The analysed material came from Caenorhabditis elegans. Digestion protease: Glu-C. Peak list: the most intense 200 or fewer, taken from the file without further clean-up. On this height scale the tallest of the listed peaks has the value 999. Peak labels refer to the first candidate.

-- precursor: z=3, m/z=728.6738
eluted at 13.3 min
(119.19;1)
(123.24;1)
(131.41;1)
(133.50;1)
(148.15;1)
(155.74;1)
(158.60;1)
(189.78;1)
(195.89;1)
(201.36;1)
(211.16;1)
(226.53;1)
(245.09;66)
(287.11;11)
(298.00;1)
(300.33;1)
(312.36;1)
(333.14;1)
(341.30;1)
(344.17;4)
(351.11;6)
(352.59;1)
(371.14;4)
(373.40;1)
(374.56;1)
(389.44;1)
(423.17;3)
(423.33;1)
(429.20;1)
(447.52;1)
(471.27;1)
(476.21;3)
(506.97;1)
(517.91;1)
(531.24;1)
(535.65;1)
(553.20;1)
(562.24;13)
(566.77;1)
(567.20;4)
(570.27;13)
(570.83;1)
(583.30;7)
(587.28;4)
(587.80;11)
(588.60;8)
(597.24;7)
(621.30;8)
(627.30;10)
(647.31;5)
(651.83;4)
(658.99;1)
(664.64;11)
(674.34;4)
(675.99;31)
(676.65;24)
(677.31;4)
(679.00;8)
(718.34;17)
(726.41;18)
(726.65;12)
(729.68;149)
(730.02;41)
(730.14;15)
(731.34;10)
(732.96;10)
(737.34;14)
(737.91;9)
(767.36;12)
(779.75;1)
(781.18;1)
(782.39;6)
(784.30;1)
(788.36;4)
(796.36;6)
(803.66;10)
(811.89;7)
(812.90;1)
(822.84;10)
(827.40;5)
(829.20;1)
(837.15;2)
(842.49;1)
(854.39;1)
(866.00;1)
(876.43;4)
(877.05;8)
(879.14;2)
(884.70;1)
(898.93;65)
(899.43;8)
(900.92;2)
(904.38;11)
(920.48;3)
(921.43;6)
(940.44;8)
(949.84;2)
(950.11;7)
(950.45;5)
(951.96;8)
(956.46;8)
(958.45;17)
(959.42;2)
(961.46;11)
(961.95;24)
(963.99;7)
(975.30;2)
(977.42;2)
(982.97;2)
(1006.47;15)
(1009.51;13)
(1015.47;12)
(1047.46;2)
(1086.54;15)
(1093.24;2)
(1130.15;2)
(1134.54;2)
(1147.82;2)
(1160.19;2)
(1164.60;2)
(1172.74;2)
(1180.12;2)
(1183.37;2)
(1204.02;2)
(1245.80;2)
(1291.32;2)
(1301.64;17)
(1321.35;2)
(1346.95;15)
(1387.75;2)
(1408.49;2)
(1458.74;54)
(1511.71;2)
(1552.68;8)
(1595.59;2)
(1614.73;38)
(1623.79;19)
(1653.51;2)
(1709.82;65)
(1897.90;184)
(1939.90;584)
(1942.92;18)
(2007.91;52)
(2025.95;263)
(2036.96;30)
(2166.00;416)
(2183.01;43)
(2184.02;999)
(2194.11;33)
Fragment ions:
562.24 → b_6
570.27 → y_5
675.99 → y_18^3+
796.36 → b_8
811.89 → y_14^2+
898.93 → y_16^2+
899.43 → y_16^2+ isotope
940.44 → y_8-18
958.45 → y_8
961.46 → b_18-18^2+
961.95 → b_18-17^2+
1086.54 → y_9
1301.64 → y_11
1614.73 → b_15
1709.82 → y_15
1897.90 → y_17
1939.90 → b_18
2007.91 → y_18-18
2025.95 → y_18
2036.96 → b_19
2184.02 → precursor
Peptide call: SAQTSSFSSQSKMKEPEVPE, high
Molecular formula: C91H146N24O36S | Intensity explained: 64% | Bonds covered: 12 of 19 | Protein: SCD domain-containing protein (CELE_D1025.10, Q564S7) | Residues: 31-50 | Measured neutral mass: 2183.000 Da | Peptide ends: one end was not made by the enzyme | Residues whose order the peaks leave open: S1-A2, F7-S8, Q10-S11, M13-E15, P16-V18